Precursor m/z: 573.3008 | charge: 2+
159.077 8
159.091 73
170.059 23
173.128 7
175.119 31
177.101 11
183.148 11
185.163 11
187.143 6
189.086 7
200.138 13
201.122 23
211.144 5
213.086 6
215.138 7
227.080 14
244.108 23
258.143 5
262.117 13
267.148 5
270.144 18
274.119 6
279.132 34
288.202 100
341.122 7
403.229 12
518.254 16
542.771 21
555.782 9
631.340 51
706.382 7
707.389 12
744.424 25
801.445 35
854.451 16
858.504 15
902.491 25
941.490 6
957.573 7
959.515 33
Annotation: 175.12 y1 +R, 288.20 y2 +I, 403.23 y3 +D, 518.25 y4 +D, 631.34 y5 +L, 744.42 y6 +I, 801.45 y7 +G, 902.49 y8 +T, 959.52 y9 +G, 244.11 b2 +WG, 159.08 GT internal, 159.09 imm W
Call: WGTGILDDIR (high)
Molecular formula: C51H80N14O16
Calculated monoisotopic mass: 1144.5877 Da
Precursor mass error: -0.5 ppm
Intensity explained: 57%
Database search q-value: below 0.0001
Residues whose order the peaks leave open: none

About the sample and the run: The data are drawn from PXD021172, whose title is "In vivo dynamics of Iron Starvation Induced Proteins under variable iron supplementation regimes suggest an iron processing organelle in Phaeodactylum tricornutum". The material is from Phaeodactylum tricornutum. Sample conditions: material: cells. Protease used: trypsin. The spectra were recorded on Q Exactive Plus.